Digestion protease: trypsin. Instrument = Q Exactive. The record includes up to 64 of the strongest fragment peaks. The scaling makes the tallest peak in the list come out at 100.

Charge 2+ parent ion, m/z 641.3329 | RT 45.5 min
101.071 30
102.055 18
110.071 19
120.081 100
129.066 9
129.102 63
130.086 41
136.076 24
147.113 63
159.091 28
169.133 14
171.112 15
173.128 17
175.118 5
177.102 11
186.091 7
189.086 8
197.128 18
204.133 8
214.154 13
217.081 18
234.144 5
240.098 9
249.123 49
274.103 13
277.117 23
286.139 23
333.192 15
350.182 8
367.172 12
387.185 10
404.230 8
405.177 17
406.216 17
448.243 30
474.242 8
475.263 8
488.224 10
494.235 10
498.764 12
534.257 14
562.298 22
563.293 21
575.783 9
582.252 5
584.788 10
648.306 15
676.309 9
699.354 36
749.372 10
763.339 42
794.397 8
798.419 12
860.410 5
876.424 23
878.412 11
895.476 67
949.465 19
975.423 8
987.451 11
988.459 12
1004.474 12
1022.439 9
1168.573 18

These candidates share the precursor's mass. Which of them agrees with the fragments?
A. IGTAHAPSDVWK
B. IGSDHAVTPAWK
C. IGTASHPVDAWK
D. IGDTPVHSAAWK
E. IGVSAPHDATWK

Final answer: D, IGDTPVHSAAWK.

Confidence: 0.99
Annotated peaks: 110.071 -> imm(H), 129.102 -> y1-H2O, 130.086 -> y1-NH3, 147.113 -> y1, 159.091 -> imm(W), 171.112 -> b2, 274.103 -> int. GDT, 286.139 -> b3, 333.192 -> y2, 350.182 -> y6++, 367.172 -> int. HSAA, 387.185 -> b4, 404.230 -> y3, 448.243 -> y8++, 475.263 -> y4, 498.764 -> y9++, 562.298 -> y5, 563.293 -> int. PVHSAA, 575.783 -> y11-H2O++, 584.788 -> y11++, 699.354 -> y6, 798.419 -> y7, 895.476 -> y8, 949.465 -> b10, 1168.573 -> y11